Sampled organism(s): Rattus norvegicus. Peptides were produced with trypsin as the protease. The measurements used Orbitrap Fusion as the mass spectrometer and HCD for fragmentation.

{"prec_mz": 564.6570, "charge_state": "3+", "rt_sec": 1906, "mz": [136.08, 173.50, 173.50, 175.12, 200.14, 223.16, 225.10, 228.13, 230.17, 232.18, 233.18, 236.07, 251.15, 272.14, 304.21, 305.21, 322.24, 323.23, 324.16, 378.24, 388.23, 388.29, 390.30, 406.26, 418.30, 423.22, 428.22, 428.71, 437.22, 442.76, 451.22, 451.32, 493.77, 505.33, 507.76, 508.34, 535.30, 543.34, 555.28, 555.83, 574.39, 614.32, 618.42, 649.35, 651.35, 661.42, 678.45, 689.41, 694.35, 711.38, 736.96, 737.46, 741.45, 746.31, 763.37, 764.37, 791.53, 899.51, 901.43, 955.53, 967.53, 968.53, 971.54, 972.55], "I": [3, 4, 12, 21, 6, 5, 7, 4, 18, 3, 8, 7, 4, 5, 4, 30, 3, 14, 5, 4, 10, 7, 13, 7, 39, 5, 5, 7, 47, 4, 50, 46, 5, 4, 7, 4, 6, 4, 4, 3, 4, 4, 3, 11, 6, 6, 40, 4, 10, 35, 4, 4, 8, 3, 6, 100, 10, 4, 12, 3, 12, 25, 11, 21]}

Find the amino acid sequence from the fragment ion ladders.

The neutral mass of the precursor (m/z 564.6570, 3+) is 1690.949 Da.

Here is the y series, read from the C-terminus and starting from water plus a proton (19.018):
y1 451.32: +432.30 = K(+304.21)
y3 678.45: +227.13 = a mass that would fit A + R, or L/I + N, or Q + V
y4 791.53: +113.08 = L/I
The gap from the last y ion to the whole peptide (MH+) is 900.43, which corresponds to a stretch that the mass alone does not identify

Starting from a proton (1.007), the b series reads from the N-terminus:
b1 406.26: +405.25 = T with the terminal +304.21
b2 535.30: +129.04 = E
b3 649.35: +114.05 = N
b4 764.37: +115.02 = D
b5 901.43: +137.06 = H

These singly charged ions give only part of the sequence: (tmtpro)-TENDHL{227.13}K(tmtpro). Any L could be I.

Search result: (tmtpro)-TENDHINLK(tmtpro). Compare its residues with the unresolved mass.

Gap 227.13 -> NL (227.127)
Whole peptide: calculated 1690.950 Da, measured 1690.949.

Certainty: very strong, 99%
Ion assignments:
  305.21 intact tag
  406.26 b1
  451.22 b5++
  451.32 y1
  507.76 b6++
  535.30 b2
  649.35 b3
  661.42 y3-NH3
  678.45 y3
  764.37 b4
  791.53 y4
  901.43 b5